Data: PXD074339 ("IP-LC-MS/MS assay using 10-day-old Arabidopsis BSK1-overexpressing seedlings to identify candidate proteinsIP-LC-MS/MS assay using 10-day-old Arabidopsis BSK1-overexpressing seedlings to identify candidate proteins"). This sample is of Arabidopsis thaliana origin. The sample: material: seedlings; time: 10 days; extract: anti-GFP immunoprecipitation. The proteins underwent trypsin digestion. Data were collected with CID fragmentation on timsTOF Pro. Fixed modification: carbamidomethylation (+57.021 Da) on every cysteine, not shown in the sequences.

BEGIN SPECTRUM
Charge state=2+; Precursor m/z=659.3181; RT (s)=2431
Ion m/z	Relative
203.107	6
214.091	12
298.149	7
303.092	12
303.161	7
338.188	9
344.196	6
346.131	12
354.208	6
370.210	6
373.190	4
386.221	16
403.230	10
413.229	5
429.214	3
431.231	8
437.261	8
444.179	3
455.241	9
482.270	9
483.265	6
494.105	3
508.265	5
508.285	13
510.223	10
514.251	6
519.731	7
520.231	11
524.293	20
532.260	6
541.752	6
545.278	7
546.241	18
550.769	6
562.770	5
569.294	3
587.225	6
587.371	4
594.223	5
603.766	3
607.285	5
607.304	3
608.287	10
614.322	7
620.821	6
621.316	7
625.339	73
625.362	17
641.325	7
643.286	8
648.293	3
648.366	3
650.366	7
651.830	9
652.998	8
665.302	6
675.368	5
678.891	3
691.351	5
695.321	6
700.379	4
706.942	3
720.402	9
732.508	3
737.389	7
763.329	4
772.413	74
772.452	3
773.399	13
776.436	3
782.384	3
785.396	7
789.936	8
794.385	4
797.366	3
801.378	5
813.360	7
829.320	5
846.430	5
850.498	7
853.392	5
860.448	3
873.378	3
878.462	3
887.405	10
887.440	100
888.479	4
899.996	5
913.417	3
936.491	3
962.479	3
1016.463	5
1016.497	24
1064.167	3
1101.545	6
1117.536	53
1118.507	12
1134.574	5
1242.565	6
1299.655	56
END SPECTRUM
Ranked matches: {"SLTEDFTSVYR": "99%"}
Modified residues: none | Molecular formula: C58H88N14O21 | Calculated mass: 1316.6248 Da | Intensity explained: 38% | Bonds covered: 8 of 10 | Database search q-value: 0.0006 | Peptide ends: one end was not made by the enzyme | Residues whose order the peaks leave open: S1-L2, Y10-R11
Fragment annotation:
ion	m/z
y2+	338.188
internal TED	346.131
y3+	437.261
y4+	524.293
y10-NH3++	607.304
y5+	625.339
y6+	772.413
y7+	887.440
y8+	1016.497
y9+	1117.536